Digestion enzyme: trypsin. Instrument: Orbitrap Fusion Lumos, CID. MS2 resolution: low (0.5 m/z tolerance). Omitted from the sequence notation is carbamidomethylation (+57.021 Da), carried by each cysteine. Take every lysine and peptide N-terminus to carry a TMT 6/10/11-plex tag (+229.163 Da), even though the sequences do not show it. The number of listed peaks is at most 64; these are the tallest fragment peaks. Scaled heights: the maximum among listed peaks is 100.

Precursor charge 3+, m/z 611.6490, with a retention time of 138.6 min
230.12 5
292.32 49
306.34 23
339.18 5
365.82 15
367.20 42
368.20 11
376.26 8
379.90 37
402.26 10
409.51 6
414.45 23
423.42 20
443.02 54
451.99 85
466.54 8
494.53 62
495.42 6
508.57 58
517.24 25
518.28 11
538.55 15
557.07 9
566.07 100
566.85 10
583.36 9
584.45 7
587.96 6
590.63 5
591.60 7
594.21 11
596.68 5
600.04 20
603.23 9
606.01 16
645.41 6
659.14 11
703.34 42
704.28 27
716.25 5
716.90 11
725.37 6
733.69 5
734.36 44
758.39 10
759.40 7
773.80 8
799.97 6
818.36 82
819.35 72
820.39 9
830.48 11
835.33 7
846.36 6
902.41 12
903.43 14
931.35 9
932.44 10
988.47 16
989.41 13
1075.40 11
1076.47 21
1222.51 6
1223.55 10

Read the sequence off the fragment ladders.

Neutral precursor mass: 1831.925 Da, from m/z 611.6490 at charge 3+.

y series, C-terminal end first, starting from the mass of water plus a proton (19.018):
y ion 402.26: +383.24 = a gap, not read here
y ion 517.24: +114.98 = D
y ion 703.34: +186.10 = W
y ion 818.36: +115.02 = D
y ion 931.35: +112.99 = L/I
y ion 988.47: +57.12 = G
y ion 1075.40: +86.93 = S
y ion 1222.51: +147.11 = F
Final y -> MH+: 610.42 = a gap, not read here

Stepping through the b ions from the N-terminus, beginning from a proton (1.007):
b1 367.20: +366.19 = H with the terminal +229.16
b ion 758.39: +391.19 = a gap, not read here
b ion 902.41: +144.02 = maybe G + S; order not shown

From b 367.20, y 1222.51 and the neutral mass: 244.23 = maybe D + E, or F + P, or L/I + M, or M(+15.99) + P; order not shown

That gives H{244.23}FSGLDWD{383.24}; these steps do not settle the rest. I and L are not distinguished.

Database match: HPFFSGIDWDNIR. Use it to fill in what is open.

244.23 = PF (calculated 244.121)
383.24 = NIR (calculated 383.228)
The whole peptide comes to 1831.921 Da, against 1831.925 measured.

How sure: 99%
Peak labels: b(8)(2+) = 566.07 | b(6)(2+) = 451.99 | y(6) = 818.36 | y(8)(2+) = 494.53 | b(7)(2+) = 508.57 | b(1) = 367.20 | y(5) = 703.34 | b(4)(2+) = 379.90 | y(4) = 517.24 | b(3)(2+) = 306.34 | b(5)(2+) = 423.42 | prec-H2O(3+) = 606.01 | y(8) = 988.47 | y(9)(2+) = 538.55 | b(6) = 902.41 | y(4) isotope = 518.28 | b(1) isotope = 368.20 | b(9)(2+) = 659.14 | y(9) = 1075.40 | b(4) = 758.39 | y(3) = 402.26 | y(7) = 931.35 | a(3) = 583.36 | b(11)(2+) = 773.80 | y(7)(2+) = 466.54 | y(10) = 1222.51 | y(12)(2+) = 733.69 | a(1) = 339.18 | b(10)(2+) = 716.25